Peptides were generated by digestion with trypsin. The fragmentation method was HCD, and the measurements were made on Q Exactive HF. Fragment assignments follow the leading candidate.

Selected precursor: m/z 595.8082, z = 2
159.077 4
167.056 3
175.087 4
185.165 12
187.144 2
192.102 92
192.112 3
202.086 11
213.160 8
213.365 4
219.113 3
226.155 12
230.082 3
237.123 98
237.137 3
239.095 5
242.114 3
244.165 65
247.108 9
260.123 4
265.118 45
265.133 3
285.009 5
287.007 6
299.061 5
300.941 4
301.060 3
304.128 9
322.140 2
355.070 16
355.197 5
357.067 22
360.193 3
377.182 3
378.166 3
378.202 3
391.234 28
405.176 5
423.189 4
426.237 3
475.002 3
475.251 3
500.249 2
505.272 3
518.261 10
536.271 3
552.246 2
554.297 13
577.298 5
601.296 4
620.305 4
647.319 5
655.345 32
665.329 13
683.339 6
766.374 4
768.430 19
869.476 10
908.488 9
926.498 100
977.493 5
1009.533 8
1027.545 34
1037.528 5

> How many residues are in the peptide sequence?
It contains 10 residues.

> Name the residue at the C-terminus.
It is lysine (K).

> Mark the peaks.
926.498: y8, 237.123: a2, 244.165: y2, 265.118: b2, 1027.545: y9, 655.345: y5, 391.234: y3, 768.430: y6, 554.297: y4, 226.155: y2-H2O, 869.476: y7, 518.261: b5-H2O, 908.488: y8-H2O, 304.128: b3-H2O, 247.108: b2-H2O, 1009.533: y9-H2O, 405.176: b4-H2O, 260.123: int(TGT), 159.077: int(TG), 423.189: b4, 378.202: int(LTY), 360.193: int(LTY-H2O), 426.237: y7-H2O^2+, 505.272: y9-H2O^2+, 242.114: int(TGT-H2O), 536.271: b5, 322.140: b3

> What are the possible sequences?
1. YTGTLTYFPK: very strong

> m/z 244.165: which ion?
Identity of m/z 244.165: y2 - the last 2 residues (PK), charge 1+.

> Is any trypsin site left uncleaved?
None present.